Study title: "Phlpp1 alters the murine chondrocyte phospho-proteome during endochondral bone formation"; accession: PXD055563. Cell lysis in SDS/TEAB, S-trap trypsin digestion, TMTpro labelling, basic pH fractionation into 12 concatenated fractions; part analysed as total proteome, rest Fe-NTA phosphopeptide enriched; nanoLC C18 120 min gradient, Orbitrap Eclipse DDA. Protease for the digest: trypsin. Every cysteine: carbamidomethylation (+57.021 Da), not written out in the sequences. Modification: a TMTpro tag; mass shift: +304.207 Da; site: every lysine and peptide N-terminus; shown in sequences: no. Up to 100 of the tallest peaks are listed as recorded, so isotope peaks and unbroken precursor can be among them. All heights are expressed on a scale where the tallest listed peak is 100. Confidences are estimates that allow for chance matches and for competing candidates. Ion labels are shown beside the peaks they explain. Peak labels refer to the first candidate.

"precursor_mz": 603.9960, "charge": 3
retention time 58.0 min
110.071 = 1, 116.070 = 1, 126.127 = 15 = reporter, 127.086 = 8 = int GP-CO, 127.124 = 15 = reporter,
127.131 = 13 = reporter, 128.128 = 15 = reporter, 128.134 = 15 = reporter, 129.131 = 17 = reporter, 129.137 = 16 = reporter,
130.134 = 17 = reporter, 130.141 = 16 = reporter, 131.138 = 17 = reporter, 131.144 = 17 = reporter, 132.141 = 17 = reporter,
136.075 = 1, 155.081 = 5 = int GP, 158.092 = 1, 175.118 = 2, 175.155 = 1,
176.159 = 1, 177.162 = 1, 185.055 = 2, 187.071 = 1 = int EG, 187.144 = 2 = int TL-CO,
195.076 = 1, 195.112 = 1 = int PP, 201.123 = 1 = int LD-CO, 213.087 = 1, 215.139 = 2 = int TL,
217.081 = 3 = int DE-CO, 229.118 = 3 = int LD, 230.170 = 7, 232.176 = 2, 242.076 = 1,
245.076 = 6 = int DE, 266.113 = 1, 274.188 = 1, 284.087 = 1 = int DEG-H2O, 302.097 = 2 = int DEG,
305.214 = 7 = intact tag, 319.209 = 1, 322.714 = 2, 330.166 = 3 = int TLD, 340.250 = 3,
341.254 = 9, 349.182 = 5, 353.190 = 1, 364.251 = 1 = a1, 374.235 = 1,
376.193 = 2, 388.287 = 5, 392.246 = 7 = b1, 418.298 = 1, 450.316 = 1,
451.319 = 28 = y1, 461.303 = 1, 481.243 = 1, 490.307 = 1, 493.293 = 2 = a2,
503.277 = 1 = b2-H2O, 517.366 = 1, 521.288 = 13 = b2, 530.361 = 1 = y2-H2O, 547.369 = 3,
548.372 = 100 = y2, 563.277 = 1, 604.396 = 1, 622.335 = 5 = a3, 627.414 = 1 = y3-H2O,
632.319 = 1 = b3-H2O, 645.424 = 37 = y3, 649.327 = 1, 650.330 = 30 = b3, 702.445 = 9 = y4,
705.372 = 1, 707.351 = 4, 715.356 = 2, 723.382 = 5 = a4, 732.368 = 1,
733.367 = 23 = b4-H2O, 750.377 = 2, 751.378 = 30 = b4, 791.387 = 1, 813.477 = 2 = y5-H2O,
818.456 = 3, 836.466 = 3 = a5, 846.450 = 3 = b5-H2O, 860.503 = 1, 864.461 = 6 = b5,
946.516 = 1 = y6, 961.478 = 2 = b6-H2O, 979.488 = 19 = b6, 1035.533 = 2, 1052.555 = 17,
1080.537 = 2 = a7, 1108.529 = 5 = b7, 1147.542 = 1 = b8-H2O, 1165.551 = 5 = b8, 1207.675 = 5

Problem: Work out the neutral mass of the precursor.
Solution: 1808.966 Da, the result of (m/z minus 1.00728) times 3.

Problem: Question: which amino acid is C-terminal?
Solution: The residue is lysine (K).

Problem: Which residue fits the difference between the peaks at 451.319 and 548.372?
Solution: gap=97.053; residue=proline (P); residue mass=97.053

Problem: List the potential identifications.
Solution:
- SEETLDEGPPK (confidence 0.99)
Likely also present: LVEVDSSR (2+), giving 175.118 -> y1, 349.182 -> y3, 517.366 -> b2, 563.277 -> y5, 791.387 -> y7, 860.503 -> b5